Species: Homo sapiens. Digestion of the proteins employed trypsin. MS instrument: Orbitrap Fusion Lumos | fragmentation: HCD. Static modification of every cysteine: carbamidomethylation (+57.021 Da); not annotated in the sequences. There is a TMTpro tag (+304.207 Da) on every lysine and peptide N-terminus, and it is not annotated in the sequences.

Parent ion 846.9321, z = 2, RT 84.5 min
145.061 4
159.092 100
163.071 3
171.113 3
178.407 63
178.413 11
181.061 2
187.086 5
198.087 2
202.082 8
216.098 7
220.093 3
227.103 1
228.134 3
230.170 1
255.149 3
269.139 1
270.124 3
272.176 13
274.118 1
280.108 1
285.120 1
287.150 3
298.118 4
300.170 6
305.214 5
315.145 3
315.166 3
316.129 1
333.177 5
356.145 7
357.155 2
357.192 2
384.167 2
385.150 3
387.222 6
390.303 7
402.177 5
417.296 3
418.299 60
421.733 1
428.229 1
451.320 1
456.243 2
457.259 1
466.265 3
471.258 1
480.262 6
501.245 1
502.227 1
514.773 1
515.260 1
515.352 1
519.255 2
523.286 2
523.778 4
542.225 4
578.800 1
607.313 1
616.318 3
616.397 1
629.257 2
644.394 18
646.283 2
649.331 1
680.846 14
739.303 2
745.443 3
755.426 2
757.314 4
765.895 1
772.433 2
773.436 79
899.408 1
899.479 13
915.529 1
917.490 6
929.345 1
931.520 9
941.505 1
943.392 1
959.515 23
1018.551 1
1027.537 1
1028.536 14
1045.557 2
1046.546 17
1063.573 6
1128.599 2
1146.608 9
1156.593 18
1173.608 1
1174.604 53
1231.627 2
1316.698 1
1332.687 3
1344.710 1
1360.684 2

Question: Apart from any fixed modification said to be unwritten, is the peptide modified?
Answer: None to report.

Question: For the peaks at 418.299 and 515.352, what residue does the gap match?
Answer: The observed gap, 97.053, agrees with the residue mass of proline (P), 97.053.

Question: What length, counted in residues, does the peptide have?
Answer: A total of 12 residues.

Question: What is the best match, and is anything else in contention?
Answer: LPEEWSQWLGGS
Match confidence: confident, 99%

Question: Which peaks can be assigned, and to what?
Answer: y2 at 163.07, y3 at 220.09, y4 at 333.18, y5 at 519.26, b1 at 418.30, b2 at 515.35, b3 at 644.39, b4 at 773.44, b5 at 959.52, b6 at 1046.55, b7 at 1174.60, b8 at 1360.68, y2-H2O at 145.06, y3-H2O at 202.08, y4-H2O at 315.17, y5-H2O at 501.25, b4-H2O at 755.43, b5-H2O at 941.51, b6-H2O at 1028.54, b7-H2O at 1156.59, a1 at 390.30, a3 at 616.40, a4 at 745.44, a5 at 931.52, a6 at 1018.55, a7 at 1146.61, a8 at 1332.69, internal-LG at 171.11, internal-SQ-H2O at 198.09, internal-SQ at 216.10, internal-PE at 227.10, internal-LGG at 228.13, internal-WL-CO at 272.18, internal-WS at 274.12, internal-QW-CO at 287.15, internal-EW-H2O at 298.12, internal-WL at 300.17, internal-QW at 315.15, internal-EW at 316.13, internal-PEE at 356.15, internal-WLG at 357.19, internal-WSQ-H2O at 384.17, internal-WSQ at 402.18, internal-QWL at 428.23, internal-SQWL at 515.26, internal-PEEW at 542.23, internal-PEEWS at 629.26, internal-PEEWSQ at 757.31, immonium W at 159.09, tag ion at 305.21